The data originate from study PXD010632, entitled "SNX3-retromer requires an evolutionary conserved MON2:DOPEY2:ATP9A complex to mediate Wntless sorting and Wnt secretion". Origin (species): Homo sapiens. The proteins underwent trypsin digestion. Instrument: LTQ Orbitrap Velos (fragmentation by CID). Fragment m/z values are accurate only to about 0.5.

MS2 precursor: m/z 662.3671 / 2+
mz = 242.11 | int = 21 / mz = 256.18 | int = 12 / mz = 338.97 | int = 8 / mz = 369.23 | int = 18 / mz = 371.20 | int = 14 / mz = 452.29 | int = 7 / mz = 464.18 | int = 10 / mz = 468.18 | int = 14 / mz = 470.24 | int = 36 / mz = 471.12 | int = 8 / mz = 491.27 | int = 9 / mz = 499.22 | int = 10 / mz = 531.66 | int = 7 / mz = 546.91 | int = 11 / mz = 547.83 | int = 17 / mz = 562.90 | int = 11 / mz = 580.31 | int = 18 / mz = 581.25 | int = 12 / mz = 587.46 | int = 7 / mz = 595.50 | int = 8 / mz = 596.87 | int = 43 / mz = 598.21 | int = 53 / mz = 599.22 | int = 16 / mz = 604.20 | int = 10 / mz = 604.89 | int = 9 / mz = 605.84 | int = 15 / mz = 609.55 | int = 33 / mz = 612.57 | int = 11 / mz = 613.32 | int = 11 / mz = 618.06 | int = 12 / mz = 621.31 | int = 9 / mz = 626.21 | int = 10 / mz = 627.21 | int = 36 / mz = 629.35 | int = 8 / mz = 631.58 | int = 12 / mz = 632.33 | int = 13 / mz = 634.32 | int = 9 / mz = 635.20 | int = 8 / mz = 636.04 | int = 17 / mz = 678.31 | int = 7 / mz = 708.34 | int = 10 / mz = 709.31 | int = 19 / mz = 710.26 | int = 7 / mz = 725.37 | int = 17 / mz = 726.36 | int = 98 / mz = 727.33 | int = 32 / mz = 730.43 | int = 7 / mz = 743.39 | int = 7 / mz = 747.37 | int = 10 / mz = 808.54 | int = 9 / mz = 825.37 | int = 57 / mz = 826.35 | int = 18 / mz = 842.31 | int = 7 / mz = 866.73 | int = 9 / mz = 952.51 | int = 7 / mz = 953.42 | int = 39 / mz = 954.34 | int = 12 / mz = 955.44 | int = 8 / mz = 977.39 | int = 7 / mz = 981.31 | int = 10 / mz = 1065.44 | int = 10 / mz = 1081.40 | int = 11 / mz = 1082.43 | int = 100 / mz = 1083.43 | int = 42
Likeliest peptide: IQEQVQQTLAR[Label:13C(6)15N(4)]
Estimated confidence: almost certain
Modifications: a heavy SILAC label on R11
Formula: C49[13C]6H96N14[15N]4O19
Precursor mass error: +1.1 ppm
Backbone bonds with an ion: 9 of 10
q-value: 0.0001
From protein: Plakophilin-2 (PKP2, Q99959)
Position in protein: 56-66
Species: Homo sapiens
Neutral mass: 1322.720 Da
Peak annotations: 242.11 b2 | 256.18 y2 | 369.23 y3 | 371.20 b3 | 452.29 y4-H2O | 470.24 y4 | 499.22 b4 | 580.31 b5-H2O or y5-H2O | 598.21 y5 | 599.22 y5 isotope | 605.84 y10++ | 708.34 b6-H2O or y6-H2O | 709.31 b6-NH3 or y6-NH3 | 726.36 y6 | 727.33 y6 isotope | 825.37 y7 | 826.35 y7 isotope | 953.42 y8 | 954.34 y8 isotope | 1065.44 y9-NH3 | 1082.43 y9 | 1083.43 y9 isotope